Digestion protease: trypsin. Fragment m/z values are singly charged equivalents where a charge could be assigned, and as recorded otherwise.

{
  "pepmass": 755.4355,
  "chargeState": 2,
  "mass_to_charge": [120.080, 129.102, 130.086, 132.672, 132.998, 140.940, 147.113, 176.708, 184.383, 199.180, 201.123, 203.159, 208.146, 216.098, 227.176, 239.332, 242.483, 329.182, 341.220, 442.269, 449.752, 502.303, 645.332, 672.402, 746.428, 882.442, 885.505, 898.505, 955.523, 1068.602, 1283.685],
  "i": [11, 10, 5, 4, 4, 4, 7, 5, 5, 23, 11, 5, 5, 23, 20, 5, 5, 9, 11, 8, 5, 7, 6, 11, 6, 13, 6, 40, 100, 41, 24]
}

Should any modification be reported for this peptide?
No modification to report.

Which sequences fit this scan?
1. ILSQLGPEGLNQLK 99%

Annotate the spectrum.
129.102 (y1-H2O) | 130.086 (y1-NH3) | 147.113 (y1) | 199.180 (a2) | 201.123 (int(LS)) | 216.098 (int(SQ)) | 227.176 (b2) | 329.182 (int(LSQ)) | 442.269 (b4) | 449.752 (y8^2) | 502.303 (y4) | 672.402 (y6) | 746.428 (precursor-H2O^2) | 898.505 (y8) | 955.523 (y9) | 1068.602 (y10) | 1283.685 (y12)

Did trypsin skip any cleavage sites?
None were missed.

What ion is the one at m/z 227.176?
Ion b2 is the peak at m/z 227.176: the first 2 residues (IL), charge 1+.

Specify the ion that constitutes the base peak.
The ion y9 accounts for m/z 955.523: the last 9 residues (GPEGLNQLK), charge 1+.

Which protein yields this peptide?
Transcription factor BTF3 (LOC118270365, A0A2H1W368, Spodoptera frugiperda), residues 101 to 114; number of other genes with the same peptide: 1.